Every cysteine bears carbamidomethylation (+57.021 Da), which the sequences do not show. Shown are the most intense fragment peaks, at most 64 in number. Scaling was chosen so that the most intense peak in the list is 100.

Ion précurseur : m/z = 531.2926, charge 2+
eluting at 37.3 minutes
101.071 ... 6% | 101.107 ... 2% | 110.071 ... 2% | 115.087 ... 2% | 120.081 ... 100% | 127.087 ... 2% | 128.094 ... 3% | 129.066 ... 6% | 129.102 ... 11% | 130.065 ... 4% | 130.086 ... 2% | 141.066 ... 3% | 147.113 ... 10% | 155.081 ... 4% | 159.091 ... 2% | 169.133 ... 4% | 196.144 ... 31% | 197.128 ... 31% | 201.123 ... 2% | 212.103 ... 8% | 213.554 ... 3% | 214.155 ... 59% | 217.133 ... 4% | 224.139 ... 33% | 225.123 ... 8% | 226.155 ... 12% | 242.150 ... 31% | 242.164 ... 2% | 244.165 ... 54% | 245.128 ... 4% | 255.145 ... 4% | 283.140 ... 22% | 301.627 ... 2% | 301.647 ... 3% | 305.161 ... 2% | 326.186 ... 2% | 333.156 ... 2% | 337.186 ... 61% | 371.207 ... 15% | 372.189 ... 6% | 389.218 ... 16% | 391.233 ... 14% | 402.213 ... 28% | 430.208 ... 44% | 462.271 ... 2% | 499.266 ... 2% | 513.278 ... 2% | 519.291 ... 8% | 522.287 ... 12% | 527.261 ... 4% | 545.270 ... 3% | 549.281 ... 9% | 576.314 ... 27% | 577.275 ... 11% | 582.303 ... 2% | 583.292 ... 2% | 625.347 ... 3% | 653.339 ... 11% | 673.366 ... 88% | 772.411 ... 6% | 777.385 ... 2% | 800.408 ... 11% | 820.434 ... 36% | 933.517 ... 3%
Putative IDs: {"QLFPGGAFPK": "99%"}
Elemental formula: C52H76N12O12 | Calculated mass: 1060.5706 Da | Mass error: +0.1 ppm | Intensity explained: 81% | Bonds covered: 9 of 9 | Precursor neutral mass: 1060.571 Da | Order taken from the database: none
Fragment annotation:
  101.071 a1
  101.107 immonium K
  120.081 immonium F
  127.087 internal PG-28
  129.066 internal GA
  129.102 y1-18
  130.086 y1-17
  147.113 y1
  155.081 internal PG
  212.103 internal PGG
  214.155 a2
  217.133 internal FP-28
  224.139 b2-18
  225.123 b2-17
  226.155 y2-18
  242.150 b2
  244.165 y2
  245.128 internal FP
  283.140 internal PGGA
  333.156 internal GGAF
  337.186 y7^2+
  371.207 b3-18
  372.189 b3-17
  389.218 b3
  391.233 y3
  430.208 internal PGGAF
  462.271 y4
  519.291 y5
  522.287 p-18^2+
  527.261 internal PGGAFP
  576.314 y6
  582.303 b6-18
  583.292 b6-17
  653.339 b7-18
  673.366 y7
  800.408 b8-18
  820.434 y8
  933.517 y9

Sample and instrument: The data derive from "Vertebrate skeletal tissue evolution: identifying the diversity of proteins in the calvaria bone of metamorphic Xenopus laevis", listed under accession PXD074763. The sample under study is from Xenopus laevis. The sample: material: calvaria bone (frontoparietal); time: stage NF60 (metamorphic tadpole). Protein digestion was performed with trypsin. Mass spectrometer Q Exactive HF-X, fragmentation HCD.